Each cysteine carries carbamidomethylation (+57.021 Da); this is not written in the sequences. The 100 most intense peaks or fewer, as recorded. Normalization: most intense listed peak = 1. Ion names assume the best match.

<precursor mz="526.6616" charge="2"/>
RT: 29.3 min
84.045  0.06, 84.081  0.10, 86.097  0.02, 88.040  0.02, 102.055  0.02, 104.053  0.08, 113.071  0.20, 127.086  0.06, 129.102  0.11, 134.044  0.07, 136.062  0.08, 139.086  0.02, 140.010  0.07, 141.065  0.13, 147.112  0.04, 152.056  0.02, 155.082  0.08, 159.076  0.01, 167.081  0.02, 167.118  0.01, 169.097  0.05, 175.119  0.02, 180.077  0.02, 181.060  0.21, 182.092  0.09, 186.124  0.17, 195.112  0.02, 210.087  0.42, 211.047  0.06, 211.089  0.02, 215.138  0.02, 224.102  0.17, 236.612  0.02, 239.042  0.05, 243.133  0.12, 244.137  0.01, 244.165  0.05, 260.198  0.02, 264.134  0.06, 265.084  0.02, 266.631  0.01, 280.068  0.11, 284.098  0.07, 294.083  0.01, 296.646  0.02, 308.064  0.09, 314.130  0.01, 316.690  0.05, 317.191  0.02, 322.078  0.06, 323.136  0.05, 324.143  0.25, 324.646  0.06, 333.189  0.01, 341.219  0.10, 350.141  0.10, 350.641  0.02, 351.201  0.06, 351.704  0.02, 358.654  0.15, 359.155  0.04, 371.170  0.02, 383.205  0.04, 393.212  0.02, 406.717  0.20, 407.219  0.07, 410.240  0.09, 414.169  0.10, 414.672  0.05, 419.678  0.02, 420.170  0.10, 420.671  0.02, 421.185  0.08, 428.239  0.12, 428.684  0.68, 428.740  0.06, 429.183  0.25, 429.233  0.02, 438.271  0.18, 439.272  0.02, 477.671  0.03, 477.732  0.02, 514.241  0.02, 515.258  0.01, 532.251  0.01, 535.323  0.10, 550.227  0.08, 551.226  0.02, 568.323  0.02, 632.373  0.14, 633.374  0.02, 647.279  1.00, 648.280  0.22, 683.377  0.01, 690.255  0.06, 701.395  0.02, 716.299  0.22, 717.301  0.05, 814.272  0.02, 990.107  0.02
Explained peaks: 84.045 Imm-E-H2O, 88.040 Imm-D, 102.055 Imm-E, 104.053 Imm-M, 134.044 y1, 140.010 a1, 141.065 b2-H3PO4, 211.047 a2, 239.042 b2, 265.084 y2, 308.064 b3-H3PO4, 324.143 y5(2+), 324.646 y5(2+) isotope, 358.654 y6-H3PO4(2+), 359.155 y6-H3PO4(2+) isotope, 383.205 int. PER, 421.185 y3, 477.671 precursor-H3PO4(2+), 514.241 int. PERM, 550.227 y4, 551.226 y4 isotope, 647.279 y5, 648.280 y5 isotope, 690.255 b6-H3PO4, 716.299 y6-H3PO4, 717.301 y6-H3PO4 isotope, 814.272 y6
First choice: S(ph)AS(ph)PERMD 99%
Modifications: phosphorylation on S1 and phosphorylation on S3; Explained intensity: 36%; Bonds covered: 6 of 7; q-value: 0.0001; Observed mass: 1051.309 Da

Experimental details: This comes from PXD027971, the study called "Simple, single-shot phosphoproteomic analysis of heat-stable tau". The study's record names Macaca mulatta and Rattus norvegicus. Experimental condition: material: dorsolateral prefrontal cortex; time: 25.3 years of age; age group: aged; extract: heat-stable fraction, TiO2 phosphopeptide enrichment. Cleaved with trypsin. The instrument was Q Exactive.